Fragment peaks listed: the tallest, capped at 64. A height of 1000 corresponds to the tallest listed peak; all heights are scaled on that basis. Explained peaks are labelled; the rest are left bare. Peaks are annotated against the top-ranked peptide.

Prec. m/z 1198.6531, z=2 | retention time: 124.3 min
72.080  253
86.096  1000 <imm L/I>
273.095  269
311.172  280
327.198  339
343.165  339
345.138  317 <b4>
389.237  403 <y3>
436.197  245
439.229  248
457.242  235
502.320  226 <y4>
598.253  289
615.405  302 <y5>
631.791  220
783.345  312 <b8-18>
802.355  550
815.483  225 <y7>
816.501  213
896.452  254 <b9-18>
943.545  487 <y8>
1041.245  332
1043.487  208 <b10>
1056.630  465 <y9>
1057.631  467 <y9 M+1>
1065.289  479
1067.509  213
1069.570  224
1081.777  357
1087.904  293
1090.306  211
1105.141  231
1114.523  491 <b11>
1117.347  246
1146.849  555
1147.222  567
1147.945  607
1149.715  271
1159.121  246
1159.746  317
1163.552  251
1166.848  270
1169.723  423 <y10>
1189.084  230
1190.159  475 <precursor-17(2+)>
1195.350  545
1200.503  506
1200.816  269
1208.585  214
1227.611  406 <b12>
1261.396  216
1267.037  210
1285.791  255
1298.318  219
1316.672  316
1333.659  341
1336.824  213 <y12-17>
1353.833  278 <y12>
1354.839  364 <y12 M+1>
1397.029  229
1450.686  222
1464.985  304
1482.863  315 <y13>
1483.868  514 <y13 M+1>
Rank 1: TGEGIDDLIEALILQAEILELK, probability 99%
Monoisotopic mass: 2395.3098 Da | Protein match: Translation initiation factor IF-2 (infB, G4T3D5) | Residues: 517-538 | Taxon: Methylotuvimicrobium alcaliphilum | Order taken from the database: T1-G4, I5-I9, A16-E17, E20-K22

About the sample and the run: The specimen is from Methylotuvimicrobium alcaliphilum 20Z. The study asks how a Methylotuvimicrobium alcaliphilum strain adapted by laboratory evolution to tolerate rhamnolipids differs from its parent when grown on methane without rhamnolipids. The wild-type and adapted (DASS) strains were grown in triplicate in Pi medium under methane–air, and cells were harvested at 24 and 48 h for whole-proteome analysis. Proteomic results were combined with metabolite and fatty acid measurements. The peptides result from digestion with trypsin. Analysis was carried out on 6550 iFunnel Q-TOF LC/MS.